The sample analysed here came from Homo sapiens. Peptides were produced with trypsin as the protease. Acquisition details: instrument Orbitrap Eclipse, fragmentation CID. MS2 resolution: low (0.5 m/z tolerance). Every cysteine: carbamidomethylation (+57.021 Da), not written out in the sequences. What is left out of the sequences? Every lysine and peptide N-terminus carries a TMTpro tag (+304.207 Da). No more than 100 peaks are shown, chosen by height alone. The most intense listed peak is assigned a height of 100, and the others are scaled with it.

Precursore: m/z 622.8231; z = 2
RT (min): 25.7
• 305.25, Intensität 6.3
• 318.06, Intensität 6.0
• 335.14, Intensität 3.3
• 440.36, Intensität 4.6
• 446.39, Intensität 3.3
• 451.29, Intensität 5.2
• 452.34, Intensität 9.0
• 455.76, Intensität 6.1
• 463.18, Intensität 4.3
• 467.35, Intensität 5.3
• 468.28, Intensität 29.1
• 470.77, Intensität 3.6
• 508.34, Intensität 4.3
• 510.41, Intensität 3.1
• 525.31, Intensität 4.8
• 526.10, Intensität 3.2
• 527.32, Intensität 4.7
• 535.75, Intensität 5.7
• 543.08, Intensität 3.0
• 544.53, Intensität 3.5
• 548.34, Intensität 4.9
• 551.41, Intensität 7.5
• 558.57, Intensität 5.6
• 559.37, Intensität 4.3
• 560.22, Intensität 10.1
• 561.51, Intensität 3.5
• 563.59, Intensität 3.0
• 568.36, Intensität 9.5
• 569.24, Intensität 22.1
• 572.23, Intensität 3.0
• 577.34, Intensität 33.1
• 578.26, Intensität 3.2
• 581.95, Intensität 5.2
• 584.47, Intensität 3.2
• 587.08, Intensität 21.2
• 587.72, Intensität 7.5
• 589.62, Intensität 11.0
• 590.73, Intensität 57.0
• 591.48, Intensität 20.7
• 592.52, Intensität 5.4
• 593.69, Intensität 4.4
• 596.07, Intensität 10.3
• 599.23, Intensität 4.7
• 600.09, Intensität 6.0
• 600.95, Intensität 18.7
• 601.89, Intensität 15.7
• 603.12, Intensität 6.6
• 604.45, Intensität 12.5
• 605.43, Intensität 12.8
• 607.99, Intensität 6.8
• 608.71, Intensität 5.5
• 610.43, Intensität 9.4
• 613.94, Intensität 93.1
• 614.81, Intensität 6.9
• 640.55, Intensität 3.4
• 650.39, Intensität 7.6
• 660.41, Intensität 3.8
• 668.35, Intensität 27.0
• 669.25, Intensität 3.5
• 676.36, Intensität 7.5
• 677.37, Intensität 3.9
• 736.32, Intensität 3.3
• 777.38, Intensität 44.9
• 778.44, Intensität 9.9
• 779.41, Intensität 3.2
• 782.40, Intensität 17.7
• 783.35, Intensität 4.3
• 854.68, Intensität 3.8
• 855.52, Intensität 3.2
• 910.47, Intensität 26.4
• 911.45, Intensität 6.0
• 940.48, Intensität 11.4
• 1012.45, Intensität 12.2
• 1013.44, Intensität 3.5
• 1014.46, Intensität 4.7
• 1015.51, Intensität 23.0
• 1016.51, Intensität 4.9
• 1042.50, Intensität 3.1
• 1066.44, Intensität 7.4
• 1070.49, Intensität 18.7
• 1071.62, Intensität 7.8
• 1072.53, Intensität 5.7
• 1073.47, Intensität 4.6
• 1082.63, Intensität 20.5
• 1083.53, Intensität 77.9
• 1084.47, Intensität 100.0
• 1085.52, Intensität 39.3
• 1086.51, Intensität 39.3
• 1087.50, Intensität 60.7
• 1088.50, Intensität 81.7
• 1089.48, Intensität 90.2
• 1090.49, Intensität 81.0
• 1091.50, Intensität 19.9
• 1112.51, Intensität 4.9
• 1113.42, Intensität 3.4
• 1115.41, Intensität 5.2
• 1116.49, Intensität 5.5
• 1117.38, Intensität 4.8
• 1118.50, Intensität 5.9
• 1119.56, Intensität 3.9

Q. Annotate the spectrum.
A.
335.14: y2 +CR
463.18: y3 +Q
577.34: y4 +N
676.36: y5 +V
777.38: y6 +T
468.28: b1 +Y
569.24: b2 +T
668.35: b3 +V
782.40: b4 +N
910.47: b5 +Q
1070.49: b6 +C
318.06: y2-NH3
560.22: y4-NH3
650.39: b3-H2O
440.36: a1
613.94: p-H2O++
578.26: y4 isotope
669.25: b3 isotope
677.37: y5 isotope
778.44: y6 isotope
783.35: b4 isotope
911.45: b5 isotope
1071.62: b6 isotope

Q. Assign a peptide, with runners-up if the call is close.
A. YTVNQCR (confident)

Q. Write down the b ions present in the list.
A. b1, b2, b3, b4, b5 and b6.